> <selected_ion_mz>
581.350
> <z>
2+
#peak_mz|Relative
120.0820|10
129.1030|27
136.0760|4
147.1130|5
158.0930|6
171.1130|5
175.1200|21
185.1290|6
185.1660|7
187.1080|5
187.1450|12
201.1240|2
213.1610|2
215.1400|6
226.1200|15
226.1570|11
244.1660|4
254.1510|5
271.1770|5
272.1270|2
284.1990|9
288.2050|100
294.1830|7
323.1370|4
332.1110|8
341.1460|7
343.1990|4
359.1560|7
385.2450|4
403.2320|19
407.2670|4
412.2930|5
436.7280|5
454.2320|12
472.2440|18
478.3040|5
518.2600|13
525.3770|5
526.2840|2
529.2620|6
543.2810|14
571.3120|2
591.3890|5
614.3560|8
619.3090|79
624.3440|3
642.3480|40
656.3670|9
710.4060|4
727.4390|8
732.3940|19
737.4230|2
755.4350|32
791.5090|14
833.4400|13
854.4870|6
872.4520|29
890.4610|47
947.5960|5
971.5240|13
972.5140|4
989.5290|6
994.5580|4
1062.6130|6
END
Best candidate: VS[Formyl]GVSLLALFK
How sure: 25%
Alternatives: VSGVS[Formyl]LLALFK 5%; [Formyl]-VSGVSLLALFK 5%
Observed mass: 1160.685 Da
Peak identities for the leading candidate:
y1: 147.11
y2: 294.18
y3: 407.27
y4: 478.30
y5: 591.39
y7: 791.51
y9: 947.60
y10: 1062.61
b3: 272.13
b6: 571.31
b8: 755.44
y1-18: 129.10
b8-18: 737.42
a2: 187.11
a8: 727.44
immonium F: 120.08

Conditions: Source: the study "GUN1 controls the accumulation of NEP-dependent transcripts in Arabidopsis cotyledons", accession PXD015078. The sample under study is from Arabidopsis thaliana. enzyme=trypsin. The experiment used Q Exactive as its mass spectrometer.